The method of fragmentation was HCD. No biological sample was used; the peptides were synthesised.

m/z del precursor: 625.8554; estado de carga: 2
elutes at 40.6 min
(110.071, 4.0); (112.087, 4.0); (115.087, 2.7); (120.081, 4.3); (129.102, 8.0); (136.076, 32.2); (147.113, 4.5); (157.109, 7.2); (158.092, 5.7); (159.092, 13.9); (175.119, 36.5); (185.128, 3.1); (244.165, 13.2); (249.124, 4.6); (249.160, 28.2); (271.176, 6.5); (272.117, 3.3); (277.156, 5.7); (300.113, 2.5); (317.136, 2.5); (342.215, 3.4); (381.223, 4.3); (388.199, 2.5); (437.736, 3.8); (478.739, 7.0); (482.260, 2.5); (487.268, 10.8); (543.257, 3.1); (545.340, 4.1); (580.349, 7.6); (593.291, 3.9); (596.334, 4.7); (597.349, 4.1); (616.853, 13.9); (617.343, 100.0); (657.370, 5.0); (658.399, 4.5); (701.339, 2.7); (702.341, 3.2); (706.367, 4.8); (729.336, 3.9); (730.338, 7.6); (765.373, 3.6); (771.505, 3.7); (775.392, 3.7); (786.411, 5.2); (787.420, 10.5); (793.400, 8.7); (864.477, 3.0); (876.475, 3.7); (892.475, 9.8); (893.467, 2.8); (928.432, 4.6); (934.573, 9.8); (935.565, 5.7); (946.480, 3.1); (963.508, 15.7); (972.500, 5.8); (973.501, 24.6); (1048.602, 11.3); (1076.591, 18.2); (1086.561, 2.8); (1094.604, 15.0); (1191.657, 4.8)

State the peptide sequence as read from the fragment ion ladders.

For precursor m/z 625.8554 and charge 2+: neutral mass 1249.696 Da.

y-ion series, C-terminus onward, starting at 19.018 (water plus a proton):
y1 175.119: +156.101 = R
y ion 545.340: +370.221 = a gap, left open
y ion 771.505: +226.165 = a mass that would fit L/I + L/I
y ion 934.573: +163.068 = Y
y ion 1094.604: +160.031 = C(+57.02)
Remaining mass between the last y ion and MH+: 156.10 = R

b series, N-terminal residue first, counted from a proton (1.007):
b2 317.136: +316.129 = a gap that may be C(+57.02) + R (this step gives no order)
b4 593.291: +276.155 = a gap that may be L/I + Y (this step gives no order)
b5 706.367: +113.076 = L/I
b6 793.400: +87.033 = S
b7 892.475: +99.075 = V
b8 963.508: +71.033 = A
b9 1076.591: +113.083 = L/I
From the end of the b ladder to the whole peptide (MH+, less water): 156.10 = R

Joining the ladders at b 593.291 and y 771.505: 113.09 = L/I

Record: peptide RC(+57.02)YLLSVALR, matched; mass 1249.697 Da, calculated. The masses do not tell L from I, so that choice is not read from the ladders.

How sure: confident, 99%
Marked peaks: 175.12: y1 +R; 545.34: y5; 771.51: y7 +LL; 934.57: y8 +Y; 1094.60: y9 +C(+57.02); 317.14: b2 +RC(+57.02); 593.29: b4 +YL; 706.37: b5 +L; 793.40: b6 +S; 892.48: b7 +V; 963.51: b8 +A; 482.26: b8++; 1076.59: b9 +L; 157.11: y1-H2O; 158.09: y1-NH3; 271.18: y2-NH3; 342.22: y3-NH3; 300.11: b2-NH3; 775.39: b6-H2O; 388.20: b6-H2O++; 437.74: b7-H2O++; 946.48: b8-NH3; 864.48: a7; 1048.60: a9; 616.85: prec-H2O++; 617.34: prec-NH3++; 185.13: internal-AL; 249.16: internal-YL-CO; 277.16: internal-YL; 112.09: imm. R-NH3; 136.08: imm. Y